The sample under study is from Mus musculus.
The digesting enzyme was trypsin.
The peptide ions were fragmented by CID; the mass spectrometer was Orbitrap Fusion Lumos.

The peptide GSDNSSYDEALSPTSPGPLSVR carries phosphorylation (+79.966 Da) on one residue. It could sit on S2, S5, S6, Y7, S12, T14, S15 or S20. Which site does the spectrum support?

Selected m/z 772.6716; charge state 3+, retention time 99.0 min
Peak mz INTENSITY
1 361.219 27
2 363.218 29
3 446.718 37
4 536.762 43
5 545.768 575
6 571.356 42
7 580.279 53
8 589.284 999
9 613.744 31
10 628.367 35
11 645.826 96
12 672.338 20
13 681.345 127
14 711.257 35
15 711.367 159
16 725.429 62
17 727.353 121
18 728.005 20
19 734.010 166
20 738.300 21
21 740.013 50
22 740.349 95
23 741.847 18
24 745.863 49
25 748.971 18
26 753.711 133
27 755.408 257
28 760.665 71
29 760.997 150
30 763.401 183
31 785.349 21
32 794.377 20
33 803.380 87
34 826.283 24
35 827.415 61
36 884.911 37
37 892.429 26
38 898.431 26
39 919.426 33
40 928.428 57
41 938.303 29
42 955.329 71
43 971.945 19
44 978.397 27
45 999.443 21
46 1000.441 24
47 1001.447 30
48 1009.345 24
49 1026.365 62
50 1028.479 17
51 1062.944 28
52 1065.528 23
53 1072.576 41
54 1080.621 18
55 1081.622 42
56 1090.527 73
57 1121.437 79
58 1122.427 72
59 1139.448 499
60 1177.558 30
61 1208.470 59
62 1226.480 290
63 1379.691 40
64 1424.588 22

The observation of y8++ at 446.718, y8 at 892.429 and b14 at 1424.588 is consistent with S15 and inconsistent with T14. Ion evidence (y10++ at 545.768, y10 at 1090.527 and b12 at 1226.480) fits S15, not S12. The observation of y7++ at 363.218, y5 at 571.356 and y7 at 725.429 is consistent with S15 and inconsistent with S20. The site is S15, that is, GSDNSSYDEALSPTS[+79.9663]PGPLSVR.

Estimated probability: 0.99
Fragment matches: y3 = 361.219, y7++ = 363.218, y8++ = 446.718, y10-H2O++ = 536.762, y10++ = 545.768, y5 = 571.356, y11-H2O++ = 580.279, y11++ = 589.284, y12++ = 645.826, y13-H2O++ = 672.338, y13++ = 681.345, b7 = 711.257, y7 = 725.429, precursor-H3PO4+++ = 740.013, precursor-H3PO4+++ isotope = 740.349, y14++ = 745.863, y15-H2O++ = 794.377, y15++ = 803.380, b8 = 826.283, y16++ = 884.911, y8 = 892.429, y17-H2O++ = 919.426, y17++ = 928.428, b9-NH3 = 938.303, b9 = 955.329, y18++ = 971.945, b10-NH3 = 1009.345, b10 = 1026.365, y10 = 1090.527, b11-H2O = 1121.437, b11-NH3 = 1122.427, b11 = 1139.448, y11 = 1177.558, b12-H2O = 1208.470, b12 = 1226.480, b14 = 1424.588